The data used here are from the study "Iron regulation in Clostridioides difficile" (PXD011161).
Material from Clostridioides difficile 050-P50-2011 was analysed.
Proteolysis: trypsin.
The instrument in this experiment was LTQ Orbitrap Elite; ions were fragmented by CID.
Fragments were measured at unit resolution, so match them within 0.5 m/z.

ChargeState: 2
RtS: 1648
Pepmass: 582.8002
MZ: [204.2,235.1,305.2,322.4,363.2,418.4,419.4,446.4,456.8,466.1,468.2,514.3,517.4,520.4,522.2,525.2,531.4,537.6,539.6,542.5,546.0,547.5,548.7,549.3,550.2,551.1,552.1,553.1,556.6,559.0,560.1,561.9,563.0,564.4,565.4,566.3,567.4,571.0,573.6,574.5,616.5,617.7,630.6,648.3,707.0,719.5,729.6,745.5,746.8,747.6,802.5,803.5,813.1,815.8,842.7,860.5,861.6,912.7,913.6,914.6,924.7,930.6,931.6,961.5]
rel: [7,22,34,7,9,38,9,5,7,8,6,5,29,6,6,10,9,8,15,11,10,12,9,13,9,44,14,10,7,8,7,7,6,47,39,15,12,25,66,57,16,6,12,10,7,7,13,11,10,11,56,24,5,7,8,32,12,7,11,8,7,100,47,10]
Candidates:
1. SM[Oxidation]QGEVVITGK [secure]
Elemental formula: C48H85N13O18S; Precursor mass error: +0.2 ppm; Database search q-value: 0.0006; Observed mass: 1163.586 Da
Identified fragments:
930.6: y9
573.6: prec-H2O 2+
802.5: y8
931.6: y9 13C
418.4: y4
305.2: y3
860.5: b8
517.4: y5
803.5: y8 13C
235.1: b2
616.5: y6
539.6: y10 2+
549.3: b5
861.6: b8 13C
745.5: y7
648.3: b6
961.5: b9
419.4: y4 13C
363.2: b3
466.1: y9 2+
912.7: y9-H2O
204.2: y2
719.5: a7
617.7: y6 13C